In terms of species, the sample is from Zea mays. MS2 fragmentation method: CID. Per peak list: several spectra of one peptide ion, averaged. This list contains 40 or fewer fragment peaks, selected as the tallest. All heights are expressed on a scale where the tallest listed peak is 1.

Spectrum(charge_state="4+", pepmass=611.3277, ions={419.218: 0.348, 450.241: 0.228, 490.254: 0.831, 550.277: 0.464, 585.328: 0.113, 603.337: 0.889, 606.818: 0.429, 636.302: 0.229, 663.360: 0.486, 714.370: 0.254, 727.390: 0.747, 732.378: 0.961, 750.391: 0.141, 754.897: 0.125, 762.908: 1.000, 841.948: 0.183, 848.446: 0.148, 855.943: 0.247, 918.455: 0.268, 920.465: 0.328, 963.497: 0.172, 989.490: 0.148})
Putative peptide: HGVGVEGIVNHILQAWEIATGNK, 99%
PTMs: none; Calculated monoisotopic mass: 2441.2815 Da; Explained intensity: 93%; Stretches of unproven order: H1-V5, E6-G7, I8-V9, N10-H11, T20-K23
What each peak is: 762.908 b15(2+); 732.378 y7; 603.337 y6; 490.254 y5; 727.390 b14(2+); 663.360 b13(2+); 550.277 b11(2+); 606.818 b12(2+); 419.218 y4; 920.465 b17(2+); 918.455 y8; 714.370 y7-H2O; 855.943 b16(2+); 636.302 b7; 450.241 b5; 989.490 y9; 848.446 b9; 585.328 y6-H2O